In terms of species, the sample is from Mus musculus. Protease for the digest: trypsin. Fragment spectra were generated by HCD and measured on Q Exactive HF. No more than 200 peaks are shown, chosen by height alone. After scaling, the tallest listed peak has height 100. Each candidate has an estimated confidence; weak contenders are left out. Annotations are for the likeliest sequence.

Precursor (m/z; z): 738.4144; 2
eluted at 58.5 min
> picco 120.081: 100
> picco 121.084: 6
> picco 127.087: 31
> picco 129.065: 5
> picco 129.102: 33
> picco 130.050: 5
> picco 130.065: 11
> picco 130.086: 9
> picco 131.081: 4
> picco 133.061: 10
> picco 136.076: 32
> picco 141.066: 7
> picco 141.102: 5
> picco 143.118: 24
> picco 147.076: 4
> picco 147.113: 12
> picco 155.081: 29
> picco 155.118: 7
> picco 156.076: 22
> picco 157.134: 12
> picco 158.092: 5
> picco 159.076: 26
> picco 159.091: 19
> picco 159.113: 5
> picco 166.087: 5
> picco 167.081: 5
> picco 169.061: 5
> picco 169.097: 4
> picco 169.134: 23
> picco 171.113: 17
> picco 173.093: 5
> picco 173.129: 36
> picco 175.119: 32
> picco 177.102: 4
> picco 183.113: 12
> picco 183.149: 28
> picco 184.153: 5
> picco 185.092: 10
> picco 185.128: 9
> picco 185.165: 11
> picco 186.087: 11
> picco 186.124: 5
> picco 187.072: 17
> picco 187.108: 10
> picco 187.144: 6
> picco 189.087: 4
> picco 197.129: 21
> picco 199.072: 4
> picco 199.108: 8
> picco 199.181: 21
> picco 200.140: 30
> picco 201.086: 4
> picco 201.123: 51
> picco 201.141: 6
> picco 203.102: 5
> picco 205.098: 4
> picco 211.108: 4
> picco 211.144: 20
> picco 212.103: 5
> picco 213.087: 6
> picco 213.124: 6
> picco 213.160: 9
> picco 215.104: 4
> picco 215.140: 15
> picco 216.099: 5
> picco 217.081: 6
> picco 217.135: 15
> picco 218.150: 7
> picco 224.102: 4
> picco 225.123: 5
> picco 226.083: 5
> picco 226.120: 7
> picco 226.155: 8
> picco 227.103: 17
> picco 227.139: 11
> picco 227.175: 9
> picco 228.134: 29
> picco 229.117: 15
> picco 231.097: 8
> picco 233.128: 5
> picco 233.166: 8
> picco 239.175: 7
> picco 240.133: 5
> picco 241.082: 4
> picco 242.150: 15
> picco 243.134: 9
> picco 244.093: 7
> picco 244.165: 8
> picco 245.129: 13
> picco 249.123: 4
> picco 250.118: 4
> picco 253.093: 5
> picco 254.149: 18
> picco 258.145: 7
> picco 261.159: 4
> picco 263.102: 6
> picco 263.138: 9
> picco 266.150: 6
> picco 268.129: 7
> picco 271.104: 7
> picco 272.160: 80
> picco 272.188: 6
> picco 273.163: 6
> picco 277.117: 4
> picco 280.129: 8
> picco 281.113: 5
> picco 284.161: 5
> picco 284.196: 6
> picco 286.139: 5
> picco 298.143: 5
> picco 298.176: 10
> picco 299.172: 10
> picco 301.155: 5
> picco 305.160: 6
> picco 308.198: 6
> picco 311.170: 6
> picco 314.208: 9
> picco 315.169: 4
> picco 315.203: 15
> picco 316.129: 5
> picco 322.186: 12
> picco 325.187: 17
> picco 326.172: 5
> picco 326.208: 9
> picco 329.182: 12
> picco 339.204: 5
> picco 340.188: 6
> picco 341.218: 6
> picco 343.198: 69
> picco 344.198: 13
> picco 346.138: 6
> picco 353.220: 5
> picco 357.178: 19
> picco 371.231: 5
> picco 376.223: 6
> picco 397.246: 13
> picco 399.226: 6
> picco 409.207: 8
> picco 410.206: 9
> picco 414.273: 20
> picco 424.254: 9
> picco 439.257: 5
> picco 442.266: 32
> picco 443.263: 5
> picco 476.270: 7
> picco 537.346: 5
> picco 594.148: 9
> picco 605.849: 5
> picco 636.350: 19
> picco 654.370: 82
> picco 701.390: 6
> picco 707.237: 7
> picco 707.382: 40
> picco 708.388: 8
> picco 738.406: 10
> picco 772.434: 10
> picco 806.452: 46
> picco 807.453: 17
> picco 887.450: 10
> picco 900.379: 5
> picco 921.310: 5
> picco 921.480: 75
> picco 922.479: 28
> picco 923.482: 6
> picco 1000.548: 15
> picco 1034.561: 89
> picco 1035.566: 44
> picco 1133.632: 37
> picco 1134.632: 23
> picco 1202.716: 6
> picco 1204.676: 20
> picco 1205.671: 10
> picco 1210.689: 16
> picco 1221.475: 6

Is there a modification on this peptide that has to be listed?
Nope.

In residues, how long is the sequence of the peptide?
Length: 14 residues.

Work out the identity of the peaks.
120.081 = imm F | 121.084 = imm F iso1 | 131.081 = a2 | 141.066 = b2-H2O | 158.092 = y1-NH3 | 159.076 = b2 | 175.119 = y1 | 242.150 = int(GLA) | 244.165 = a3 | 254.149 = b3-H2O | 272.160 = b3 | 273.163 = b3 iso1 | 284.196 = int(LAV) | 286.139 = int(DVA) | 305.160 = y2-NH3 | 315.169 = int(TNV) | 315.203 = a4 | 322.186 = y2 | 325.187 = b4-H2O | 341.218 = int(GLAV) | 343.198 = b4 | 344.198 = b4 iso1 | 399.226 = int(AVID) | 414.273 = a5 | 424.254 = b5-H2O | 442.266 = b5 | 636.350 = y5 | 707.382 = y6 | 708.388 = y6 iso1 | 806.452 = y7 | 807.453 = y7 iso1 | 921.480 = y8 | 922.479 = y8 iso1 | 923.482 = y8 iso2 | 1034.561 = y9 | 1035.566 = y9 iso1 | 1133.632 = y10 | 1134.632 = y10 iso1 | 1204.676 = y11 | 1205.671 = y11 iso1

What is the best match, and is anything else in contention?
#1 TGLAVIDVATNVFR (confidence 0.99)

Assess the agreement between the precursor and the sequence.
The error is -0.1 ppm, given a calculated m/z of 738.4145.

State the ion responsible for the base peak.
The peak at m/z 120.081 comes from imm F, that is, the immonium ion of phenylalanine.

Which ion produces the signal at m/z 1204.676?
The peak at m/z 1204.676 comes from y11, that is, the last 11 residues (AVIDVATNVFR), charge 1+.

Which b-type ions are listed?
b2, b3, b4 and b5.